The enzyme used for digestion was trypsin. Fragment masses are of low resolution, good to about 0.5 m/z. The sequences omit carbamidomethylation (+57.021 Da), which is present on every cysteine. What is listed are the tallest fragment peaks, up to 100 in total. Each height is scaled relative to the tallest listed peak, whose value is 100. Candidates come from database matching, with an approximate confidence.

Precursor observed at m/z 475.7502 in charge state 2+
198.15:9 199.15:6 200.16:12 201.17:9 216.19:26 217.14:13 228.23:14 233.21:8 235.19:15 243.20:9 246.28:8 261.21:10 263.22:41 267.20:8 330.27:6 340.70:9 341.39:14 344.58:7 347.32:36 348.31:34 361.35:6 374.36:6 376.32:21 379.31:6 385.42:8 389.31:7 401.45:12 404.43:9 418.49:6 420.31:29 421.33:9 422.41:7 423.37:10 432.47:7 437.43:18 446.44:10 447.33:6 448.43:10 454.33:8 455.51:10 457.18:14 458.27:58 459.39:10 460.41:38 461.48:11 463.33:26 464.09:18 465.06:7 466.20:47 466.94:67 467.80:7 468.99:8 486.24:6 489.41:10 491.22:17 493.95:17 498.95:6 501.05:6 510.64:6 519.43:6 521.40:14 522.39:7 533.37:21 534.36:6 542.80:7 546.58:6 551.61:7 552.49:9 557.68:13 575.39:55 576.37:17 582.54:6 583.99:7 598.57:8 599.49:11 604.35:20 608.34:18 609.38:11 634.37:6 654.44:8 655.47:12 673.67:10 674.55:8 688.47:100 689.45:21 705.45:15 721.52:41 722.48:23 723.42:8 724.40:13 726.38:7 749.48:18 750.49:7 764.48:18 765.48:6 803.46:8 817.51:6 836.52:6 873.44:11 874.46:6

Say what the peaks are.
688.47 y6 | 466.94 parent-H2O^2+ | 575.39 y5 | 263.22 b2 | 460.41 y4 | 347.32 y3 | 376.32 b3 | 689.45 y6 13C | 604.35 b5 | 491.22 b4 | 576.37 y5 13C | 705.45 b6 | 235.19 a2 | 228.23 y2-H2O | 461.48 y4 13C | 803.46 y7 | 246.28 y2 | 330.27 y3-NH3

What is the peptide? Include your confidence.
FDLDITAR [99%]

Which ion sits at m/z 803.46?
Ion: y7. m/z: 803.46. Corresponds to the last 7 residues (DLDITAR), charge 1+.

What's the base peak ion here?
The ion y6 gives the peak at m/z 688.47; it corresponds to the last 6 residues (LDITAR), charge 1+.

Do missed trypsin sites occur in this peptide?
No.